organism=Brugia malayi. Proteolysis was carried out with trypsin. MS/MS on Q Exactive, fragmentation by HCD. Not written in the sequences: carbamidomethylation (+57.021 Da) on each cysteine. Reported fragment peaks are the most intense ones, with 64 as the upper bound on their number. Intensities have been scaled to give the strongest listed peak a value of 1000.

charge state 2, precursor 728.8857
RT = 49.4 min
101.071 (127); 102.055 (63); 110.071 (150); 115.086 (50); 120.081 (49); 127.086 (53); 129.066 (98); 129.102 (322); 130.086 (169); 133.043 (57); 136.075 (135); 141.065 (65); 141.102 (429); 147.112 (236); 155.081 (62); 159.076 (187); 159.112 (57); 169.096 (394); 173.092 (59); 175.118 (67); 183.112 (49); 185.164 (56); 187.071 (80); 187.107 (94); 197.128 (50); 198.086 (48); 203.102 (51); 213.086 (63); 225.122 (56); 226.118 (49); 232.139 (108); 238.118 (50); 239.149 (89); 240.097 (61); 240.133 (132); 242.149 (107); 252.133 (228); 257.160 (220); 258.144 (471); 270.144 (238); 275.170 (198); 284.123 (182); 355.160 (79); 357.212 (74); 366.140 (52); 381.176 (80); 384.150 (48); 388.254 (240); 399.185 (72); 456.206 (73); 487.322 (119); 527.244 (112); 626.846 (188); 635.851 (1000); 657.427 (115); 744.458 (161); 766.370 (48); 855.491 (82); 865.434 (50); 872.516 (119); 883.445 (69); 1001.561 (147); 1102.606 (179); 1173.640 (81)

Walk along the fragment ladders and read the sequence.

Precursor record: m/z 728.8857 | charge 2+ | neutral mass 1455.757 Da.

y series, read from the C-terminus, beginning at water plus a proton (19.018):
y1 147.112: +128.094 = K
y2 275.170: +128.058 = Q
y3 388.254: +113.084 = L/I
y4 487.322: +99.068 = V
y6 657.427: +170.105 = tentatively A + V, or G + L/I, order unknown
y7 744.458: +87.031 = S
y8 872.516: +128.058 = Q
y9 1001.561: +129.045 = E
y10 1102.606: +101.045 = T
y11 1173.640: +71.034 = A
Interval from the last y ion to the full peptide (MH+): 283.12 = tentatively P + W, order unknown

b ladder as read from the N-terminus, with a proton (1.007) as the base:
b 187.071: +186.064 = tentatively W, or A + D, or E + G, order unknown
b 284.123: +97.052 = P
b 355.160: +71.037 = A
b 456.206: +101.046 = T

Putting the steps together: [186.064]PATEQS[170.105]VLQK. This is not a full sequence. Leu and Ile weigh the same, so both are written L.

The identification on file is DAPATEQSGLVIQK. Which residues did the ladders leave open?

186.064: DA, 186.064 by calculation
170.105: GL, 170.106 by calculation
The peptide's calculated mass is 1455.757 Da.

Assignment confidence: high, 99%
What each peak is: y1 (147.112); y2 (275.170); y3 (388.254); y4 (487.322); y6 (657.427); y7 (744.458); y8 (872.516); y9 (1001.561); y10 (1102.606); y11 (1173.640); y12++ (635.851); b2 (187.071); b3 (284.123); b4 (355.160); b5 (456.206); y1-H2O (129.102); y1-NH3 (130.086); y2-H2O (257.160); y2-NH3 (258.144); y8-NH3 (855.491); y12-H2O++ (626.846); a2 (159.076); int AP-CO (141.102); int AT-H2O (155.081); int AP (169.096); int AT (173.092); int APA (240.133); int IQ (242.149); int PAT-H2O (252.133); int PAT (270.144); int SGLV (357.212); int PATE (399.185); int PATEQ (527.244); Imm-Q (101.071); Imm-E (102.055)